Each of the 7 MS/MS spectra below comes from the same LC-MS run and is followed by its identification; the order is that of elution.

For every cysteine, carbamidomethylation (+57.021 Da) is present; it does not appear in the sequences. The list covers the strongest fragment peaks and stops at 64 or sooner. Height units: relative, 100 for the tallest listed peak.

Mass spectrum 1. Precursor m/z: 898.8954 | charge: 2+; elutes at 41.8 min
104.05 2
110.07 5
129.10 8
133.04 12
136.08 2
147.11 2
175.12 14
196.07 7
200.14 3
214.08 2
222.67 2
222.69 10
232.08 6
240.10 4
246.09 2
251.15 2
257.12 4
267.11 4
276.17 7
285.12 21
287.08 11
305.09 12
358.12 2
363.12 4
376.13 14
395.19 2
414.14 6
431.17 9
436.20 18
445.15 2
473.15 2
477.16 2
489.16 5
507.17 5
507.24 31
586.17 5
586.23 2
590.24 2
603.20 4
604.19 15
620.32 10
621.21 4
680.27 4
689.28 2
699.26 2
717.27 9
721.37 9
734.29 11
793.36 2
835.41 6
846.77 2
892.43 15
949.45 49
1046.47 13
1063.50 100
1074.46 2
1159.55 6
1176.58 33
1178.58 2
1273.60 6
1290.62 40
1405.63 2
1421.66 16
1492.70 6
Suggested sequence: GSCAMNINGGNTLACTR [0.99]
PTMs: only the fixed ones | Precursor mass error: -0.1 ppm | Precursor neutral mass: 1795.776 Da
What each peak is:
mz,ion
104.05,immonium M
133.04,immonium C(cam)
175.12,y1
232.08,int. CA
246.09,int. MN
276.17,y2
287.08,b3-H2O
305.09,b3
358.12,b4-H2O
363.12,int. CAM
376.13,b4
436.20,y3
477.16,int. CAMN
489.16,b5-H2O
507.17,b5
507.24,y4
603.20,b6-H2O
604.19,b6-NH3
620.32,y5
621.21,b6
717.27,b7-NH3
721.37,y6
734.29,b7
835.41,y7
892.43,y8
949.45,y9
1046.47,y10-NH3
1063.50,y10
1159.55,y11-NH3
1176.58,y11
1273.60,y12-NH3
1290.62,y12
1421.66,y13
1492.70,y14

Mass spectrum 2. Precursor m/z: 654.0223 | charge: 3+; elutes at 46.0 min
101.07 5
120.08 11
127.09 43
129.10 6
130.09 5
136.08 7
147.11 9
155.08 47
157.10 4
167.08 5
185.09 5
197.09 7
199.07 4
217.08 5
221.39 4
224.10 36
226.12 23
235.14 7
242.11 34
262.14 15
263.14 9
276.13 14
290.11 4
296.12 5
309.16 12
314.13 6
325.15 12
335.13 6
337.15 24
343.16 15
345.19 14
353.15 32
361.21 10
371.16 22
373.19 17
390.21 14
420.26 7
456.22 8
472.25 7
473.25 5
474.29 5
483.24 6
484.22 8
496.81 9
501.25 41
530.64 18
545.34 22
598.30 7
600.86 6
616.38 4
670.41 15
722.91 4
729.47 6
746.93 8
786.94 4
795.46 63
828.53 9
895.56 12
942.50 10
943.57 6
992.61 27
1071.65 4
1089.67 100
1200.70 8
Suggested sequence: GPSEPGAFQPPPKPVIVDK [0.99]
PTMs: none | Precursor mass error: -0.8 ppm | Precursor neutral mass: 1959.045 Da
What each peak is:
mz,ion
101.07,immonium Q
120.08,immonium F
127.09,a2
129.10,y1-H2O
130.09,y1-NH3
147.11,y1
155.08,b2
157.10,int. PS-CO
167.08,int. PS-H2O
185.09,int. PS
199.07,int. SE-H2O
217.08,int. SE
224.10,b3-H2O
226.12,int. QP
242.11,b3
262.14,y2
276.13,int. FQ
296.12,int. PSE-H2O
314.13,int. PSE
343.16,a4
353.15,b4-H2O
361.21,y3
371.16,b4
373.19,int. FQP
420.26,int. PPPK
474.29,y4
496.81,y9++
501.25,int. PGAFQ
545.34,y10++
598.30,int. PGAFQP
600.86,y11-NH3++
616.38,int. PPPKPV
670.41,y6
746.93,y14++
786.94,y15-NH3++
795.46,y15++
895.56,y8
992.61,y9
1071.65,y10-H2O
1089.67,y10
1200.70,y11-NH3

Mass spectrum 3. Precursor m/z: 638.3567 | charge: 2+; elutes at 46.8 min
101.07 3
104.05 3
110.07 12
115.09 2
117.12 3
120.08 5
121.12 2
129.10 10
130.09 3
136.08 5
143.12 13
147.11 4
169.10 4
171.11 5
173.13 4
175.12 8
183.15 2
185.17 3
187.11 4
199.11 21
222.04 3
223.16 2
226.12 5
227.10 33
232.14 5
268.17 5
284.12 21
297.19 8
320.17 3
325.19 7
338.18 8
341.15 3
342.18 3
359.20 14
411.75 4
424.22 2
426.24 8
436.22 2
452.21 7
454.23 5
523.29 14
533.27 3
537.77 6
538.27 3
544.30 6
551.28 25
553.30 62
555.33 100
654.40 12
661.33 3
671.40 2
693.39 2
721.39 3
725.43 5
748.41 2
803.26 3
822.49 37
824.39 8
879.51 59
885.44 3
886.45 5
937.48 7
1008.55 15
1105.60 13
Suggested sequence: GLPEGPAVPVPSR [0.99]
PTMs: none | Precursor mass error: +0.4 ppm | Precursor neutral mass: 1274.699 Da
What each peak is:
mz,ion
143.12,a2
169.10,int. PA
171.11,b2
175.12,y1
199.11,int. PE-CO
226.12,int. GPA
227.10,int. PE
268.17,b3
284.12,int. PEG
325.19,int. GPAV
342.18,y3-NH3
359.20,y3
411.75,y8++
426.24,a5
436.22,b5-H2O
452.21,int. PEGPA
454.23,b5
523.29,a6
533.27,b6-H2O
544.30,y11-H2O++
551.28,b6
553.30,y11++
555.33,y5
654.40,y6
693.39,a8
721.39,b8
725.43,y7
822.49,y8
879.51,y9
1008.55,y10
1105.60,y11

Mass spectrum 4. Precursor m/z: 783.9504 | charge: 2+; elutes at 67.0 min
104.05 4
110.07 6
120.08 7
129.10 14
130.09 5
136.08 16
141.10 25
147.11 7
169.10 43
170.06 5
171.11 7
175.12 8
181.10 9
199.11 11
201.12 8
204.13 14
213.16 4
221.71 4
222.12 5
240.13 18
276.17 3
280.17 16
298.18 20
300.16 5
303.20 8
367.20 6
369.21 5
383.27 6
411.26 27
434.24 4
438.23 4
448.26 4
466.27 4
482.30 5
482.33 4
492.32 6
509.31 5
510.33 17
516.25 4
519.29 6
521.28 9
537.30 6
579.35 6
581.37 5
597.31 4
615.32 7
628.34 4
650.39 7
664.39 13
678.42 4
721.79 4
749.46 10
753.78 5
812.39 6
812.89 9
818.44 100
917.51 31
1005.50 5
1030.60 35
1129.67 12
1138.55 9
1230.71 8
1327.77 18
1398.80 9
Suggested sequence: APAPTVLVPTVSMVGK [0.99]
PTMs: none | Precursor mass error: +0.7 ppm | Precursor neutral mass: 1565.886 Da
What each peak is:
mz,ion
104.05,immonium M
129.10,y1-H2O
130.09,y1-NH3
141.10,a2
147.11,y1
169.10,b2
171.11,int. PT-CO
181.10,int. PT-H2O
199.11,int. PT
201.12,int. TV
204.13,y2
213.16,int. VL
222.12,b3-H2O
240.13,b3
280.17,int. PTV-H2O
298.18,int. PTV
303.20,y3
367.20,int. PAPT
369.21,int. APTV
411.26,int. PTVL
434.24,y4
438.23,b5
466.27,int. PAPTV
509.31,a6
510.33,int. PTVLV
516.25,int. PTVSM
519.29,b6-H2O
521.28,y5
537.30,b6
579.35,int. PAPTVL
615.32,int. PTVSMV
650.39,b7
664.39,y13++
749.46,b8
818.44,y8
917.51,y9
1030.60,y10
1129.67,y11
1230.71,y12
1327.77,y13
1398.80,y14

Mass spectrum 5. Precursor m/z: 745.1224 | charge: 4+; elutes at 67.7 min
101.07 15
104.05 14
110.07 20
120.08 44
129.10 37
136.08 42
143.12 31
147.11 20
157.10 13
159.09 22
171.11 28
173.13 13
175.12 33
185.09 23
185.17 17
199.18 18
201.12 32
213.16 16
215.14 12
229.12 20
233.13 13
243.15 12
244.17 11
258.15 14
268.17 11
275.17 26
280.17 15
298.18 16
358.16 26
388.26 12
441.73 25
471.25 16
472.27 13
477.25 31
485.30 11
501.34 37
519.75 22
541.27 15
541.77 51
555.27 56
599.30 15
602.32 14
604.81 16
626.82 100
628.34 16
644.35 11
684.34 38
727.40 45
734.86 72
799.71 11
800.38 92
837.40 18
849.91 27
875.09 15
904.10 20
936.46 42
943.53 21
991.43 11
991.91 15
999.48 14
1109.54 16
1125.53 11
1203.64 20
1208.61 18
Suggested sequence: VAPSILFDHNNAVMTDGLEAPGAGDRPGR [0.99]
PTMs: none | Precursor mass error: +3.1 ppm | Precursor neutral mass: 2976.460 Da
What each peak is:
mz,ion
104.05,immonium M
110.07,immonium H
120.08,immonium F
143.12,a2
157.10,int. PS-CO
171.11,b2
173.13,int. SI-CO
175.12,y1
185.09,int. PS
201.12,int. SI
243.15,y4++
268.17,b3
280.17,int. PSI-H2O
298.18,int. PSI
441.73,y9++
477.25,y10++
485.30,y4
541.77,y11++
604.81,b11++
626.82,y13++
684.34,y14++
734.86,y15++
799.71,y23+++
800.38,y16++
837.40,y24+++
849.91,y17++
875.09,y25+++
904.10,y26+++
936.46,y27+++
999.48,y20++
1208.61,b11

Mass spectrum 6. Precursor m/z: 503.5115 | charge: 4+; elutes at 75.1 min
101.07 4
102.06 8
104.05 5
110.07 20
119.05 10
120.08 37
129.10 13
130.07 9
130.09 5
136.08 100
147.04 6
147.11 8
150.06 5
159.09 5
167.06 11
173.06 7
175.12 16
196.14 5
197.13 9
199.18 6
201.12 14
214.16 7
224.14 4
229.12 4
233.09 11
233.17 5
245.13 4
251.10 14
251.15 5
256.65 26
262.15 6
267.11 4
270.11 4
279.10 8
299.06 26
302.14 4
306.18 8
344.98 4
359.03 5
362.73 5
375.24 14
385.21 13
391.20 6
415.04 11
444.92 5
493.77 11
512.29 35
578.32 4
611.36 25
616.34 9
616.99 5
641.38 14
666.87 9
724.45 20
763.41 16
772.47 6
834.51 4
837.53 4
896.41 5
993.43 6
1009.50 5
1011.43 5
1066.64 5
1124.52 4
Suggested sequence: YDGTEIHEASAILVHLSR [0.99]
PTMs: none | Precursor mass error: -0.1 ppm | Precursor neutral mass: 2010.017 Da
What each peak is:
mz,ion
102.06,immonium E
110.07,immonium H
136.08,immonium Y
173.06,int. DG
175.12,y1
201.12,int. LS
251.10,a2
251.15,int. IH
256.65,y4++
262.15,y2
267.11,int. HE
279.10,b2
306.18,y5++
362.73,y6++
375.24,y3
444.92,y12+++
512.29,y4
578.32,y16+++
611.36,y5
666.87,y12++
724.45,y6
837.53,y7
1066.64,y10

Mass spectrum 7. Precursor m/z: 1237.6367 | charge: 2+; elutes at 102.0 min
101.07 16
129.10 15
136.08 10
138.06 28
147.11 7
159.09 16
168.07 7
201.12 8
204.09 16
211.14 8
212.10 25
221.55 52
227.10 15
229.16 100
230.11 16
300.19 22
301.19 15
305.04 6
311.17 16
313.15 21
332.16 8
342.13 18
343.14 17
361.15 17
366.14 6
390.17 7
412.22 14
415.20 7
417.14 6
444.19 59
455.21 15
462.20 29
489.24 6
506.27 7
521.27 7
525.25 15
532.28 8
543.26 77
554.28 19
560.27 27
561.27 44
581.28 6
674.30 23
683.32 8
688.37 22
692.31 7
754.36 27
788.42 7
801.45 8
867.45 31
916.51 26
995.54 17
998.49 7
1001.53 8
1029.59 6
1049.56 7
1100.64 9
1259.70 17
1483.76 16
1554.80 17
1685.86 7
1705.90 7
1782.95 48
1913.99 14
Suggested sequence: MTQTVMPEDLVEALKPEYVAPL [0.90]
PTMs: none | Precursor mass error: +4.2 ppm | Precursor neutral mass: 2473.259 Da
What each peak is:
mz,ion
101.07,immonium Q
136.08,immonium Y
201.12,int. TV
211.14,y2-H2O
212.10,int. TQ-H2O
227.10,int. PE
229.16,y2
230.11,int. TQ
300.19,y3
332.16,int. TVM
342.13,int. PED
343.14,b3-H2O
361.15,b3
390.17,int. PEY
444.19,b4-H2O
455.21,int. PEDL
462.20,b4
489.24,int. PEYV
543.26,b5-H2O
554.28,int. PEDLV
560.27,int. PEYVA
561.27,b5
674.30,b6-H2O
683.32,int. PEDLVE
692.31,b6
788.42,y7
916.51,y8
1029.59,y9
1100.64,y10
1782.95,y16
1913.99,y17

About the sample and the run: Sample species: Homo sapiens. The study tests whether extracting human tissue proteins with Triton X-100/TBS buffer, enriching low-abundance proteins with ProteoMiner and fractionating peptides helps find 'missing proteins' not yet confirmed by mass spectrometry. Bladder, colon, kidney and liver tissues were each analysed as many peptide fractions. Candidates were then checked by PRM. The sample: material: kidney tissue; method: LC-MS/MS, Q Exactive HF. The spectra were recorded with HCD fragmentation.